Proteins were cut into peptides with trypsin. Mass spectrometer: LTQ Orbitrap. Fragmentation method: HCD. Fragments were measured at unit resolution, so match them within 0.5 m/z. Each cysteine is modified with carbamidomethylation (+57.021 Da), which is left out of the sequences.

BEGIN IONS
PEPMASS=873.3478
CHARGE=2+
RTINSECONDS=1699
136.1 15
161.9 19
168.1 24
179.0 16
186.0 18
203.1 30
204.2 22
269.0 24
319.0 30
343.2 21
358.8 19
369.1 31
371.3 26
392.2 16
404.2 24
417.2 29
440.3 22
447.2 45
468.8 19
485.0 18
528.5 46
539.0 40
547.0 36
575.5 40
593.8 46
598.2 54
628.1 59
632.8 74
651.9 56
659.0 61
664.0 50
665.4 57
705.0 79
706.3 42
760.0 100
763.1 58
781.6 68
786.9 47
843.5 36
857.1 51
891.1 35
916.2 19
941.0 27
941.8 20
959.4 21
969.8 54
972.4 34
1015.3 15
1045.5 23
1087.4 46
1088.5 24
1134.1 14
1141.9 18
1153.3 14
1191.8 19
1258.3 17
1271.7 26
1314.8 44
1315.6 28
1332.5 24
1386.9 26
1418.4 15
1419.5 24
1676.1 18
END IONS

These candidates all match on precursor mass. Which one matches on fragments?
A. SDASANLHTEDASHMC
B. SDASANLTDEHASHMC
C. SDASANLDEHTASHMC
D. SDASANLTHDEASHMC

C, SDASANLDEHTASHMC. Counting the matched b and y ions gives 7 for A, 8 for B, 10 for C and 8 for D.

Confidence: very high, 99%
Annotated peaks: 1087.4 y9; 447.2 y3; 1314.8 y11; 706.3 y6; 843.5 y7; 972.4 y8; 203.1 b2; 404.2 a5; 1419.5 b14-17; 1088.5 y9+i; 343.2 b4-18; 179.0 y1; 1418.4 b14-18